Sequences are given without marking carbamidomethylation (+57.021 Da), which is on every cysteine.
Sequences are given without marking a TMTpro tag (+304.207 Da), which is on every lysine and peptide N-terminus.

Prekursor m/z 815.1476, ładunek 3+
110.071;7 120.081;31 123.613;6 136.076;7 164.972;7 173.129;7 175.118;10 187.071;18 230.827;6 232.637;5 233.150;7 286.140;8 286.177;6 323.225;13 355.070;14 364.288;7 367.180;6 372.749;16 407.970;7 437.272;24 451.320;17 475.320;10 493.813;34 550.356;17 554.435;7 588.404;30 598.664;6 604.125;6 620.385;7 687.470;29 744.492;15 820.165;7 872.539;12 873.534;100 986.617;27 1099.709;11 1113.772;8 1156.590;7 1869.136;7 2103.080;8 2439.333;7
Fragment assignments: y2 233.150 | int(VGE) 286.140 | b2 475.320 | b3 588.404 | b4 687.470 | b5 744.492 | b6 873.534 | b7 986.617 | b8 1099.709
Candidate: GLLVGEILSAVLSQEGINILT
Chance of being right: 90%
Lower-ranked matches: none
Molecular formula: C104[13C]7H192N24[15N]2O34 | Calculated mass: 2442.4270 Da | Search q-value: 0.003 | Source protein: Complement C5 (C5, P01031) | Precursor neutral mass: 2442.421 Da | Specificity: one end was not made by the enzyme

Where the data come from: Organism(s): Homo sapiens. The protease here was trypsin. Data were collected with HCD fragmentation on Orbitrap Exploris 480.